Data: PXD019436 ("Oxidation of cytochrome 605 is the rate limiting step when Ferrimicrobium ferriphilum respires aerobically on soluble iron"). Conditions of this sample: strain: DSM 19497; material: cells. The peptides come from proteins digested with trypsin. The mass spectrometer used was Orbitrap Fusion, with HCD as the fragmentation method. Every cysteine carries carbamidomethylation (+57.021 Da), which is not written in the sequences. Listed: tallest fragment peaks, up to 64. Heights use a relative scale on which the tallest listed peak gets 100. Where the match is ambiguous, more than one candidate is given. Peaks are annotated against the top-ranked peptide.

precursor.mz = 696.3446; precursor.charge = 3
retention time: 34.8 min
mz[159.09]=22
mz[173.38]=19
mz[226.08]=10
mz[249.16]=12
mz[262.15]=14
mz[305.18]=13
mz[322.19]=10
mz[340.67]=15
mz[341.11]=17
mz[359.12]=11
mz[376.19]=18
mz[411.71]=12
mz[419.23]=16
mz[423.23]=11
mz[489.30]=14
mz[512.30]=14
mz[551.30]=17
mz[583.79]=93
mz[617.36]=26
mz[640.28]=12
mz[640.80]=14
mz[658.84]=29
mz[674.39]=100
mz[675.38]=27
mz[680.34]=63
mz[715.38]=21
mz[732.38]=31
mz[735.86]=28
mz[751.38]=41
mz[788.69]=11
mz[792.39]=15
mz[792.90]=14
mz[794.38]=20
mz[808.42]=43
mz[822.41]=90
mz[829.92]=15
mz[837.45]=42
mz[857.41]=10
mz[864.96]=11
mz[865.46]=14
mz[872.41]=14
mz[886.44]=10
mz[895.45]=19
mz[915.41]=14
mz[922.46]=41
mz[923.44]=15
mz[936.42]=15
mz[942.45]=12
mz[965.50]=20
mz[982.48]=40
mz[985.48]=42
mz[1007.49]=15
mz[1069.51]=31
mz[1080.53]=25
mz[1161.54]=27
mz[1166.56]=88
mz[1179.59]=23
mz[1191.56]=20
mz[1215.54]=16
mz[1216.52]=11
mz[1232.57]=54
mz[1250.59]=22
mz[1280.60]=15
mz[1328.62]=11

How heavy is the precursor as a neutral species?
2086.012 Da; that is (m/z − 1.00728) times 3.

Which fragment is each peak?
305.18 is y3 +ASK, 489.30 is y5 +AL, 617.36 is y7 +GA, 674.39 is y8 +G, 837.45 is y9 +Y, 419.23 is y9^2+, 965.50 is y11 +GA, 1080.53 is y12 +D, 1179.59 is y13 +V, 658.84 is y14^2+ +H, 715.38 is y15^2+ +L, 808.42 is y16^2+ +W, 864.96 is y17^2+ +L, 922.46 is y18^2+ +D, 359.12 is b3 +END, 1007.49 is b8, 1250.59 is b11 +DGA, 226.08 is b2-H2O, 341.11 is b3-H2O, 640.28 is b5-H2O, 1161.54 is b10-H2O, 1232.57 is b11-H2O, 159.09 is immonium W, 865.46 is y17^2+ M+1

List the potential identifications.
ENDLWLHVDGAYGGAALASK
Match probability: 99%
Other possibilities: none close

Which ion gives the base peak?
m/z 674.39 is due to y8, that is, the last 8 residues (GGAALASK), charge 1+.

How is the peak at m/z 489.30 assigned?
m/z 489.30 is due to y5, that is, the last 5 residues (ALASK), charge 1+.

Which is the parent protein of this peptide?
L-2,4-diaminobutyrate decarboxylase (ddc, A0A0D8FQK6), residues 249 to 268.